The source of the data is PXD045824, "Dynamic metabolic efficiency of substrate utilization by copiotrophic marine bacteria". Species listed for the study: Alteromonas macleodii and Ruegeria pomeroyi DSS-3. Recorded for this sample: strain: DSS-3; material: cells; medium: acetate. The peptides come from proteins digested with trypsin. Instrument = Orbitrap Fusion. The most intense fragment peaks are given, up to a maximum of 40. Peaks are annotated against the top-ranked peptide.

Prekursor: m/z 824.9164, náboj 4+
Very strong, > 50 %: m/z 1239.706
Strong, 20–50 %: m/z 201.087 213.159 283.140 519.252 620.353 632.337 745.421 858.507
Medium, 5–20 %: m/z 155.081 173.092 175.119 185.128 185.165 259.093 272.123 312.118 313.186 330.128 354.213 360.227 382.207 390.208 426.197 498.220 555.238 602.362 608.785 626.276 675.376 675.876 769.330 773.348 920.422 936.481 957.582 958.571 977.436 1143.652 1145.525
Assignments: {"internal GP": 155.08, "internal AE-CO": 173.09, "y1": 175.12, "internal AL": 185.13, "a2": 185.17, "internal AE": 201.09, "b2": 213.16, "internal EE": 259.09, "internal AAE": 272.12, "internal QPG": 283.14, "internal AEE-H2O": 312.12, "internal ALQ": 313.19, "internal AEE": 330.13, "b3": 360.23, "internal PGQV": 382.21, "y3": 390.21, "internal PAAEE": 498.22, "y4": 519.25, "y11 2+": 620.35, "y5": 632.34, "y12-H2O 2+": 675.38, "y12-NH3 2+": 675.88, "y6": 745.42, "y7": 858.51, "b8": 920.42, "y8": 957.58, "b9": 977.44, "b11": 1145.53, "y11": 1239.71}
Putative peptide: VLFADDC[+57.0215]VGPAAEEAAEALQPGQVLLLENTR, strong, 90%
Chemical formula: C143H230N38O49S
Bond coverage: 13 of 30
Source protein: Phosphoglycerate kinase (pgk, Q5LR94)
Residues: 88-118
Organism: Ruegeria pomeroyi
Order not fixed by the main ion series: V1-L2, A4-V8, P10-A11, A12-Q20, P21-Q23, N29-T30